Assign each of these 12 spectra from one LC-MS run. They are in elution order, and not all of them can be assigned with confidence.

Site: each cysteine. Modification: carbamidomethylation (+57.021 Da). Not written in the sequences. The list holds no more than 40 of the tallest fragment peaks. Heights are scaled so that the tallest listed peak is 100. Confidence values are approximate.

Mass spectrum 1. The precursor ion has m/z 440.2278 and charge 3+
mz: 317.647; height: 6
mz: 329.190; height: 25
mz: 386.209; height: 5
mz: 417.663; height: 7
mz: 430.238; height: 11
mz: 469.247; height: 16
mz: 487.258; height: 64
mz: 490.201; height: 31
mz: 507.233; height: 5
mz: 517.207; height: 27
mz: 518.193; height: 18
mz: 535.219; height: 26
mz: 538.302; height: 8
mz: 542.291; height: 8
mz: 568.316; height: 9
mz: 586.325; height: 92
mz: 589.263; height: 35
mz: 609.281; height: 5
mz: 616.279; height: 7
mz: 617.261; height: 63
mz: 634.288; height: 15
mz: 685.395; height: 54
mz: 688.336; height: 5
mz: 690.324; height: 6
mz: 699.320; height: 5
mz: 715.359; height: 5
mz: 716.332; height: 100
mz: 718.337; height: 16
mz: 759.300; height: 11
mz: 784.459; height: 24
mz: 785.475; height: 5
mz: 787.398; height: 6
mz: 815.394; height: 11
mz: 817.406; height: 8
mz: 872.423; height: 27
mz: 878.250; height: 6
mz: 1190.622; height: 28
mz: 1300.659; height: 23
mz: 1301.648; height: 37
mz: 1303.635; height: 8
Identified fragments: {"716.332": "b7-NH3", "586.325": "y6", "487.258": "y5", "617.261": "b6-NH3", "685.395": "y7", "1190.622": "y12", "872.423": "b9-NH3", "517.207": "b5-H2O", "535.219": "b5", "329.190": "y3", "784.459": "y8", "518.193": "b5-NH3", "469.247": "y5-H2O", "634.288": "b6", "430.238": "y4", "815.394": "b8-NH3", "568.316": "y6-H2O", "538.302": "y11^2", "616.279": "b6-H2O", "317.647": "b6^2"}
Possible identities: {"QDGPHVVVGTPGR": 0.99}
Molecular formula: C56H91N19O18
Matched intensity: 73%
Protein match: ATP-dependent RNA helicase eIF4A (PDIGIT_LOCUS2227, A0A9W4XL88)
Protein positions: 139-151
Order taken from the database: G3-H5, P11-R13

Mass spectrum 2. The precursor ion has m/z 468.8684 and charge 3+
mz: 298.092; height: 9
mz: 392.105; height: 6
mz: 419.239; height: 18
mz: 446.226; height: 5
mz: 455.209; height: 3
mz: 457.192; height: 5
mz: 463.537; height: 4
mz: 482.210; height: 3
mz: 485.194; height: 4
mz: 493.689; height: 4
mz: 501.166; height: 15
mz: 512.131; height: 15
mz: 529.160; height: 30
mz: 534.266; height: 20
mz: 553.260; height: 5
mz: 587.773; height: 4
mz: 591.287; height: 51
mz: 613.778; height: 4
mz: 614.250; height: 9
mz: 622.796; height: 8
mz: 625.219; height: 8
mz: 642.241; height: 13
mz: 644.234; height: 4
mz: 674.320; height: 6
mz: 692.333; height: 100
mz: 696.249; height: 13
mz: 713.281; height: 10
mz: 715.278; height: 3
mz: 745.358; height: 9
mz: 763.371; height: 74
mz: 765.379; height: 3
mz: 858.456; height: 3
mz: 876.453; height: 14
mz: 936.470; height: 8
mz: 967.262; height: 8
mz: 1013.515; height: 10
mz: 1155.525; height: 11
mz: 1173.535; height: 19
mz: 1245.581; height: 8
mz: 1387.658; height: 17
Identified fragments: {"692.333": "y6", "763.371": "y7", "591.287": "y5", "529.160": "b4", "534.266": "y4", "1173.535": "y10", "419.239": "y3", "501.166": "a4", "876.453": "y8", "642.241": "b5", "1155.525": "y10-H2O", "713.281": "b6", "1013.515": "y9", "745.358": "y7-H2O", "298.092": "int(CH)", "614.250": "a5", "622.796": "y11^2", "392.105": "b3", "674.320": "y6-H2O", "493.689": "b9^2", "613.778": "y11-H2O^2"}
Possible identities: {"CACHLATGDMLR": 0.90}
Molecular formula: C55H93N19O18S3
Matched intensity: 78%
Protein match: Adenylate kinase (ADK1, A0A9W4UA43)
Protein positions: 139-150
Order taken from the database: M10-R12

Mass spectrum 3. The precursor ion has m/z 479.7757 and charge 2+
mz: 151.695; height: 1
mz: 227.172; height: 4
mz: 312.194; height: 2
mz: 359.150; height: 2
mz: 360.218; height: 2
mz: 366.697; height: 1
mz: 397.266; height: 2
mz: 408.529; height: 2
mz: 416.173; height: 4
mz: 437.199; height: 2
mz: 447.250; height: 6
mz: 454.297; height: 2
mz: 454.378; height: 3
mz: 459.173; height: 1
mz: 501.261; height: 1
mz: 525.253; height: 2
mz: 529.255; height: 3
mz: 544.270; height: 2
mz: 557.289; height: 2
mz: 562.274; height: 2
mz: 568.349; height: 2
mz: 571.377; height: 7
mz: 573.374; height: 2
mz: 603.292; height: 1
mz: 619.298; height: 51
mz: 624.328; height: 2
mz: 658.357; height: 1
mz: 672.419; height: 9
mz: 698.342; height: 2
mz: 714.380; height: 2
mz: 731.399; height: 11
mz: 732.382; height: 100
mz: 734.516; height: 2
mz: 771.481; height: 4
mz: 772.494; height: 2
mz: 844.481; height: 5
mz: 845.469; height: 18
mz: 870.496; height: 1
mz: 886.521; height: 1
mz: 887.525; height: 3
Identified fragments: {"732.382": "y8", "619.298": "y7", "845.469": "y9", "447.250": "y5", "227.172": "b2", "562.274": "y6", "714.380": "y8-H2O", "360.218": "y4", "544.270": "y6-H2O", "359.150": "int(DSGV)", "366.697": "y8^2"}
Possible identities: {"LLIGDSGVGK": 0.99}
Molecular formula: C42H75N11O14
Matched intensity: 69%
Order taken from the database: G7-K10

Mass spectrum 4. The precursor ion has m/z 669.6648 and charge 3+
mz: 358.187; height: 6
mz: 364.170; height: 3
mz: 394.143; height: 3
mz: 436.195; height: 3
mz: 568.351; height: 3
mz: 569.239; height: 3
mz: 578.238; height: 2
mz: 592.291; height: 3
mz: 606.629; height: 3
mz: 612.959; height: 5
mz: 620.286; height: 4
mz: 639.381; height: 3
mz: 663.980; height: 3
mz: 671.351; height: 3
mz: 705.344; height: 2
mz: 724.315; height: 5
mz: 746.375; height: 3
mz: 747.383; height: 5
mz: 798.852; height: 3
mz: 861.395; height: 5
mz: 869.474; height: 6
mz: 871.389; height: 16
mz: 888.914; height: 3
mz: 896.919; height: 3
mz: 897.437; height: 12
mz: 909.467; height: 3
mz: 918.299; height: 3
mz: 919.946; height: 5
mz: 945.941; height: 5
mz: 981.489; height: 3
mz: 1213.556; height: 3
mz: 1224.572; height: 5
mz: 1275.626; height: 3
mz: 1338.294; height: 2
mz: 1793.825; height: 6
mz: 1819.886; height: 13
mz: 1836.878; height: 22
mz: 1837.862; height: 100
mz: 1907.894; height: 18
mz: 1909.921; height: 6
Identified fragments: {"1836.878": "y16", "1907.894": "y17", "869.474": "y8", "612.959": "y16^3", "861.395": "y15-H2O^2", "945.941": "y17-NH3^2", "620.286": "b11^2", "568.351": "y5", "639.381": "y6", "663.980": "p-NH3^3"}
Possible identities: {"VAPEEHPVLLTEAPINPK and an iron(III) ion in place of three protons (+52.911 Da), position not fixed by the fragments": 0.40}

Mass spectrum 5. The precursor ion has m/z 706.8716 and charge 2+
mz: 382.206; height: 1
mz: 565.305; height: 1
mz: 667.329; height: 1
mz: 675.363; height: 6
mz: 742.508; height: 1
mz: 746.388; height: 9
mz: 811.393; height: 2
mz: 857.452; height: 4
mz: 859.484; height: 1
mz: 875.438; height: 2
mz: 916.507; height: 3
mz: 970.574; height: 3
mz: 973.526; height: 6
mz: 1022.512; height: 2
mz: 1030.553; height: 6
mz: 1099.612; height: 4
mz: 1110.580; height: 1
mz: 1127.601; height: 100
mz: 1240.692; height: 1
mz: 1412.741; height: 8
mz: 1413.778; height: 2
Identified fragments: {"1127.601": "y13", "1412.741": "p", "675.363": "y7", "1030.553": "y12", "973.526": "y11", "916.507": "y10", "1110.580": "y13-NH3", "859.484": "y9", "1240.692": "y14", "382.206": "int(PGGGI)"}
Possible identities: {"N(deam)GIPGGGIATGAEGIK": 0.65, "NGIPGGGIATGAEGIK with an M+1 precursor": 0.30}
Either deamidation, or the instrument picked a heavier isotope.
Protein match: Peptide hydrolase (PDIGIT_LOCUS10627, A0A9W4UK89)
Protein positions: 417-432

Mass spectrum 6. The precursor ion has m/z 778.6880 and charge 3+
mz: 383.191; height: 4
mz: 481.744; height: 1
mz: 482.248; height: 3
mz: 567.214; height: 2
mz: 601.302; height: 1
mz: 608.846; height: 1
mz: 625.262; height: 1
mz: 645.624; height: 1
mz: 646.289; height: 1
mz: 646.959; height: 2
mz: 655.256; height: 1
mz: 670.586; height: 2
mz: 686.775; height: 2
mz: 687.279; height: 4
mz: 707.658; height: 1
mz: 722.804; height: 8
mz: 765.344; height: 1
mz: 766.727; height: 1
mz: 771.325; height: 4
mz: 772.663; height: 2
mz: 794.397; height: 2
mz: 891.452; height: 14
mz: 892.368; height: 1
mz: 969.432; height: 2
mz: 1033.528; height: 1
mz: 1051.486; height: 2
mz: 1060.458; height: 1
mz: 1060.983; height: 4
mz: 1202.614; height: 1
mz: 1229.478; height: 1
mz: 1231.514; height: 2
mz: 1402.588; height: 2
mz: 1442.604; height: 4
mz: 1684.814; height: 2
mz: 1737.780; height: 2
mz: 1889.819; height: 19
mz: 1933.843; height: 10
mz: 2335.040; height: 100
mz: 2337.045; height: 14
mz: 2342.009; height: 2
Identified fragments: {"891.452": "y8", "1933.843": "y19", "383.191": "b4-H2O", "772.663": "p-H2O^3", "1051.486": "y21-H2O^2", "794.397": "y7", "601.302": "y12^2", "1060.458": "y21^2", "481.744": "y9^2", "1033.528": "y10"}
Possible identities: {"DVSVPTPAPSEPAAAPGYVEQAK with an iron(III) ion in place of three protons (+52.911 Da) (unlocalised)": 0.40}

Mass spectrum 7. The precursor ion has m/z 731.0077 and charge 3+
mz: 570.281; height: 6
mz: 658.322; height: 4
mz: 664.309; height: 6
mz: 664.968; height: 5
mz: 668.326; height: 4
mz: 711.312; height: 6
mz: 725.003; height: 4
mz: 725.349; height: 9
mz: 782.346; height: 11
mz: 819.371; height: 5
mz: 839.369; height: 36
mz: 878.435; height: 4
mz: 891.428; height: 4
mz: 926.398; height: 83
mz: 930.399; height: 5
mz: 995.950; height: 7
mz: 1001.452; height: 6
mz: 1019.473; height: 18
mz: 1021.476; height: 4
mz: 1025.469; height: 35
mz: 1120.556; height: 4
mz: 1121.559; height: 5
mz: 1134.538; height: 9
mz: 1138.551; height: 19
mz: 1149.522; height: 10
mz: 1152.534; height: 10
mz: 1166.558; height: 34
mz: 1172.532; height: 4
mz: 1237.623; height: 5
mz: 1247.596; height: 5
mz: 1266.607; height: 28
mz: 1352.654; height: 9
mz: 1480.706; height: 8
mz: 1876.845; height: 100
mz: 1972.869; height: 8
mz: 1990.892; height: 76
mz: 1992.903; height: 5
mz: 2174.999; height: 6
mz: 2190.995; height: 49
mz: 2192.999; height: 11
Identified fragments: {"1876.845": "y17", "926.398": "y9", "1990.892": "y18", "839.369": "y8", "1025.469": "y10", "1166.558": "b10", "1138.551": "a10", "1019.473": "b9", "782.346": "y7", "1149.522": "b10-NH3", "1352.654": "b12", "1480.706": "b14", "1972.869": "y18-H2O", "995.950": "y18^2", "711.312": "y6", "1247.596": "b11-H2O", "1172.532": "y11", "725.003": "p-H2O^3", "668.326": "b12-NH3^2", "891.428": "b8"}
Possible identities: {"SINPLDHNQFVSGACDAFAK": 0.90}
Molecular formula: C95H143N27O31S
Matched intensity: 72%
Protein match: Uncharacterized protein (PDIGIT_LOCUS14383, A0A9W4US69)
Protein positions: 201-220
Order taken from the database: S1-I2, P4-N8, C15-K20

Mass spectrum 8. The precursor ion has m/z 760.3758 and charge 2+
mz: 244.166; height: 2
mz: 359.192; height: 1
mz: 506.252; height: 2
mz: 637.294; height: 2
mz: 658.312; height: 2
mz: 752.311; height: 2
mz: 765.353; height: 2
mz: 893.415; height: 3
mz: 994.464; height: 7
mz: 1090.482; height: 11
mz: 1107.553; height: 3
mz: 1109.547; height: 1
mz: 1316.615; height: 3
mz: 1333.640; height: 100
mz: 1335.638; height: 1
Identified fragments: {"1333.640": "y11", "994.464": "y8", "1107.553": "y9", "893.415": "y7", "1316.615": "y11-NH3", "637.294": "y5", "765.353": "y6", "658.312": "y11-H2O^2", "506.252": "y4", "244.166": "y2", "359.192": "y3"}
Possible identities: {"SVPELTQQMFDPK": 0.99}
Molecular formula: C67H106N16O22S
Matched intensity: 89%
Protein match: Tubulin beta chain (PDIGIT_LOCUS981, A0A9W4XDQ7)
Protein positions: 345-357
Order taken from the database: S1-V2, P3-E4, P12-K13

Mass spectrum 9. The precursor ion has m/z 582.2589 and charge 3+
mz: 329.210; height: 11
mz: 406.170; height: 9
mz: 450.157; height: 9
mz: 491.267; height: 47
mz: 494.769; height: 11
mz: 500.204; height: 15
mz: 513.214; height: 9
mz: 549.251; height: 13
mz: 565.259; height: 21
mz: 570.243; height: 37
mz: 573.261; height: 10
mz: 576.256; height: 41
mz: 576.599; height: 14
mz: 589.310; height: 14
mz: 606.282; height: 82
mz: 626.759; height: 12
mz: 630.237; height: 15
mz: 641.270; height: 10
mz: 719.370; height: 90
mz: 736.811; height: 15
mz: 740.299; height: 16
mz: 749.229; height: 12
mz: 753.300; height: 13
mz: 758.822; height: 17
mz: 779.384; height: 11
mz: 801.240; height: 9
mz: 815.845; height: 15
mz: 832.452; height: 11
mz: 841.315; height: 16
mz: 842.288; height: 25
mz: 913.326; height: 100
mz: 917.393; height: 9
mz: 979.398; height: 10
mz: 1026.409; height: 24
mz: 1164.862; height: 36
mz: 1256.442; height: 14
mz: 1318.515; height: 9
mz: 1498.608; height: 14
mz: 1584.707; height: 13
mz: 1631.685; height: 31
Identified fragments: {"913.326": "b8", "719.370": "y6", "606.282": "y5", "491.267": "y4", "576.256": "p-H2O^3", "1631.685": "y14", "842.288": "b7", "1026.409": "b9", "565.259": "y10^2", "832.452": "y7"}
Possible identities: {"ICDQVSDAILDACLK and an aluminium ion in place of three protons (+23.958 Da), position not fixed by the fragments": 0.90}
Protein match: S-adenosylmethionine synthase (PDIGIT_LOCUS8269, A0A9W4UFV8)
Protein positions: 29-43

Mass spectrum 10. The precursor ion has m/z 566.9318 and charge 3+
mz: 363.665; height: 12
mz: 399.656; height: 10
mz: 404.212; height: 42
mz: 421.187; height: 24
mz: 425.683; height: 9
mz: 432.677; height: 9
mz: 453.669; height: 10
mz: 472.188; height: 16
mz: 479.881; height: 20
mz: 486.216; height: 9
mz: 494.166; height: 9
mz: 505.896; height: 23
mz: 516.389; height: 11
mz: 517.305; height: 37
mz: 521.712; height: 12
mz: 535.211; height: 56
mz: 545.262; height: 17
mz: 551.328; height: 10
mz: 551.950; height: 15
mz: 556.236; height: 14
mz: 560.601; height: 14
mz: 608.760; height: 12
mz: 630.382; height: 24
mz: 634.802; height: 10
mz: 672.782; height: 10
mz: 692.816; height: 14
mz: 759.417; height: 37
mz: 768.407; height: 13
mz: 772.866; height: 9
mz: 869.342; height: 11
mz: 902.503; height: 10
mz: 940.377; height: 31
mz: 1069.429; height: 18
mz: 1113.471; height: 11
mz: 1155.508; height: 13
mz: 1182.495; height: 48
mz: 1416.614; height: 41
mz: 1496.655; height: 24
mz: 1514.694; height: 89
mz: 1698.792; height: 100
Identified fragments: {"1698.792": "p", "1514.694": "y13", "1182.495": "b11", "517.305": "y4", "940.377": "b9", "1496.655": "y13-H2O", "630.382": "y5", "1069.429": "b10", "608.760": "y10^2", "869.342": "b8", "672.782": "y11^2"}
Possible identities: {"AIVAQFDAAELITQR with an iron(III) ion in place of three protons (+52.911 Da) (unlocalised)": 0.90}
Protein match: Prohibitin (PDIGIT_LOCUS14069, A0A9W4UQ39)
Protein positions: 127-141

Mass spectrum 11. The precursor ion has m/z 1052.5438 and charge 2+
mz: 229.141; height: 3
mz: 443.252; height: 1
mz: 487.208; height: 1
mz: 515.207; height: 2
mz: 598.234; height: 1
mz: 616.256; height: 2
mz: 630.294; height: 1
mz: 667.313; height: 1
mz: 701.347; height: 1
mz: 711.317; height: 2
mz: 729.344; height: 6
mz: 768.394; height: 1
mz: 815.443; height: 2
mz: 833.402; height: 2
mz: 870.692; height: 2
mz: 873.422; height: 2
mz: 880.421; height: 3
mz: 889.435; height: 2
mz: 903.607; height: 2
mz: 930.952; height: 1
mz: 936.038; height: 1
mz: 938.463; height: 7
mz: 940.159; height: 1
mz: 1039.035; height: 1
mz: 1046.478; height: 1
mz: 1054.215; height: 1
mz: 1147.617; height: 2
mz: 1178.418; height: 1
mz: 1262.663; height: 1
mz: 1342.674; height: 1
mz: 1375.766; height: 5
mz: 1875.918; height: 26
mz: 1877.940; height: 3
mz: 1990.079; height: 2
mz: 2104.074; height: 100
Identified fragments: {"2104.074": "p", "1875.918": "b19", "938.463": "b19^2", "729.344": "b7", "1375.766": "y14", "880.421": "b18-NH3^2", "515.207": "b5", "1990.079": "y20", "815.443": "y8", "711.317": "b7-H2O", "616.256": "b6", "443.252": "int(ETIV)", "701.347": "a7"}
Possible identities: {"NPSDTTIPVIGGHSGETIVPL": 0.90}
Molecular formula: C92H150N24O32
Matched intensity: 82%
Protein match: Malate dehydrogenase (PDIGIT_LOCUS6296, A0A9W4XIV3)
Protein positions: 167-187
Order taken from the database: P2-T5, P8-H13, S14-V19, P20-L21

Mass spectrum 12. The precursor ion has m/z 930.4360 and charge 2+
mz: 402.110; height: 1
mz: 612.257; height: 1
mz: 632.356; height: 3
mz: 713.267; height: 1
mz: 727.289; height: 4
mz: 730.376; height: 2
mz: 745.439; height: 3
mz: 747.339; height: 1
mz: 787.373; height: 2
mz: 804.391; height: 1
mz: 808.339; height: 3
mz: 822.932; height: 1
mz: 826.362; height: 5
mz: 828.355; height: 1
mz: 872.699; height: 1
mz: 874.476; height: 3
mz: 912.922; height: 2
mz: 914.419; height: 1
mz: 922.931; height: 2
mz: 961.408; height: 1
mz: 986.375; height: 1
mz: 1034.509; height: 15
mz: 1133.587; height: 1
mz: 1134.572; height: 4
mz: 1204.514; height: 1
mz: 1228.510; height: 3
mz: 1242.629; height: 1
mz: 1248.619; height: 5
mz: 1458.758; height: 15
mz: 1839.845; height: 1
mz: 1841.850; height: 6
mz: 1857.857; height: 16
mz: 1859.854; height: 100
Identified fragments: {"1859.854": "p", "1034.509": "y9", "1458.758": "y13", "826.362": "b8", "1248.619": "y11", "727.289": "b7", "745.439": "y7", "808.339": "b8-H2O", "1228.510": "b11", "632.356": "y6", "874.476": "y8", "787.373": "y14^2", "612.257": "b6", "1133.587": "y10", "986.375": "b9"}
Possible identities: {"GDNDPLDVCEIGELVSK": 0.90}
Molecular formula: C77H126N20O31S
Matched intensity: 78%
Protein match: Inorganic pyrophosphatase (PDIGIT_LOCUS2079, A0A9W4U635)
Protein positions: 205-221
Order taken from the database: G1-N3, P5-L6, G12-K17

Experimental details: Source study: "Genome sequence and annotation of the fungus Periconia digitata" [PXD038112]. The analysed material came from Periconia digitata. Sample conditions: strain: Y3 (CNCM I-4278); material: mycelium. Digestion enzyme: trypsin. The spectra were recorded on timsTOF Pro.